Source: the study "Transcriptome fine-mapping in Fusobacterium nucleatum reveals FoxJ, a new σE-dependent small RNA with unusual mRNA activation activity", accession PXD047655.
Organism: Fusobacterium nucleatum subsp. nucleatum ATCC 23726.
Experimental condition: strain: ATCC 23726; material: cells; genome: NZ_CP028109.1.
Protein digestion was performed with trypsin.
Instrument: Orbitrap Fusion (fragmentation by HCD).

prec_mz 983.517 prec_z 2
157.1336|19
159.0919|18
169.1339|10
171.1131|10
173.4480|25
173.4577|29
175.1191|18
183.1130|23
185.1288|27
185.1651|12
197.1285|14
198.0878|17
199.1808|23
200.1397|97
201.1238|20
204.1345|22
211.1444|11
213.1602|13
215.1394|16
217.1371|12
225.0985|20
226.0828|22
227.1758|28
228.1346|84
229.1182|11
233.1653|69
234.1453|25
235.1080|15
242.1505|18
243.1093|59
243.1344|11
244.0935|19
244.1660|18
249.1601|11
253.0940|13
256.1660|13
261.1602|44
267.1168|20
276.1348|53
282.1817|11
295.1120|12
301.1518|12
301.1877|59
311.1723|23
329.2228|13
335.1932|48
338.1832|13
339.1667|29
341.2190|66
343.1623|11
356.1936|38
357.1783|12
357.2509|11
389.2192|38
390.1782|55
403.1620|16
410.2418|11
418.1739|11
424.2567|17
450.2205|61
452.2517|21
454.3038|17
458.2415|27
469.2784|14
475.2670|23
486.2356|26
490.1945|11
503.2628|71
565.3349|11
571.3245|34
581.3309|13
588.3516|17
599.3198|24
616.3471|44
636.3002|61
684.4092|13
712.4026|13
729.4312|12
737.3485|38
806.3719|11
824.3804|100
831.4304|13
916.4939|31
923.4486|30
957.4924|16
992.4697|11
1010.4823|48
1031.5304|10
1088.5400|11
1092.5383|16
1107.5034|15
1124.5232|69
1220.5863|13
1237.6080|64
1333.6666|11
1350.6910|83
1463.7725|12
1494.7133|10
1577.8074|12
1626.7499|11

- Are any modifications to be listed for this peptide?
  No, none.

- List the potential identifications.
  IFQNILLNSVSTWDTSK
Conf.: 99%

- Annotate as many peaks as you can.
  159.0919: W immonium, 199.1808: int. IL-CO, 200.1397: int. NI-CO, 227.1758: int. IL, 228.1346: int. NI, 233.1653: a2, 234.1453: y2, 243.1093: int. QN, 261.1602: b2, 276.1348: int. FQ, 301.1518: int. NSV, 335.1932: y3, 341.2190: int. NIL, 356.1936: int. QNI, 389.2192: b3, 390.1782: int. FQN, 403.1620: int. TWD, 450.2205: y4, 454.3038: int. NILL, 469.2784: int. QNIL, 475.2670: a4, 486.2356: b4-NH3, 490.1945: int. STWD, 503.2628: b4, 588.3516: a5, 599.3198: b5-NH3, 616.3471: b5, 636.3002: y5, 712.4026: b6-NH3, 729.4312: b6, 737.3485: y6, 806.3719: y7-H2O, 824.3804: y7, 923.4486: y8, 992.4697: y9-H2O, 1010.4823: y9, 1107.5034: y10-NH3, 1124.5232: y10, 1220.5863: y11-NH3, 1237.6080: y11, 1333.6666: y12-NH3, 1350.6910: y12, 1463.7725: y13, 1577.8074: y14

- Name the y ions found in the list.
  y2, y3, y4, y5, y6, y7, y8, y9, y10, y11, y12, y13 and y14.

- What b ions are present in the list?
  b2, b3, b4, b5 and b6.

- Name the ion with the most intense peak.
  The peak at m/z 824.3804 comes from y7, that is, the last 7 residues (STWDTSK), charge 1+.